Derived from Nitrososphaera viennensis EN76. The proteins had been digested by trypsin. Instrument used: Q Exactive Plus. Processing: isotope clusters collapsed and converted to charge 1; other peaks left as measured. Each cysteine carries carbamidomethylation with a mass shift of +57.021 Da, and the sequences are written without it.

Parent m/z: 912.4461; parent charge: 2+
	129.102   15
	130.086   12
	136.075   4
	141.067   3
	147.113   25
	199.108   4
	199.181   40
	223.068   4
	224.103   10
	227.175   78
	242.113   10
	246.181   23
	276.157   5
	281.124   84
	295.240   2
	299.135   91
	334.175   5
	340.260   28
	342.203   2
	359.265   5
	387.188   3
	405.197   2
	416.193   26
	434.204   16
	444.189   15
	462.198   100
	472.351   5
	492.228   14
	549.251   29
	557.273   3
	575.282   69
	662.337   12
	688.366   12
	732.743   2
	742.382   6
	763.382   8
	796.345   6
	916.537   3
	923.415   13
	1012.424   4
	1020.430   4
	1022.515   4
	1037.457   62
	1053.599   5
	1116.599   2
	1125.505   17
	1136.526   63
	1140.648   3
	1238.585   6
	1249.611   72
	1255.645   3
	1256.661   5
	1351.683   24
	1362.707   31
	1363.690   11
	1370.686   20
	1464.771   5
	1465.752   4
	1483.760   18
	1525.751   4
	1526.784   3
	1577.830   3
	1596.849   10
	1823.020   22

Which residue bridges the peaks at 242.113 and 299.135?
For a gap of 57.022, the match is glycine (G), with residue mass 57.021.

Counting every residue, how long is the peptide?
It contains 16 residues.

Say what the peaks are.
147.113 is y1 +K, 276.157 is y2 +E, 405.197 is y3 +E, 492.228 is y4 +S, 549.251 is y5 +G, 662.337 is y6 +L, 763.382 is y7 +T, 923.415 is y8 +C, 1037.457 is y9 +N, 1136.526 is y10 +V, 1249.611 is y11 +L, 1525.751 is y13 +YI, 141.067 is b1 +[Carbamyl]-P, 242.113 is b2 +T, 299.135 is b3 +G, 462.198 is b4 +Y, 575.282 is b5 +I, 688.366 is b6 +L, 129.102 is y1-H2O, 130.086 is y1-NH3, 387.188 is y3-H2O, 1020.430 is y9-NH3, 224.103 is b2-H2O, 281.124 is b3-H2O, 444.189 is b4-H2O, 557.273 is b5-H2O, 434.204 is a4, 199.181 is int IL-CO, 227.175 is int IL, 334.175 is int GYI, 136.075 is immonium Y

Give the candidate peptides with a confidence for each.
[Carbamyl]-PTGYILVNCTLGSEEK
Certainty: probable

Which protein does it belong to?
Putative transcriptional regulator, AsnC family (NVIE_029540, A0A060HW21), residues 2 to 17.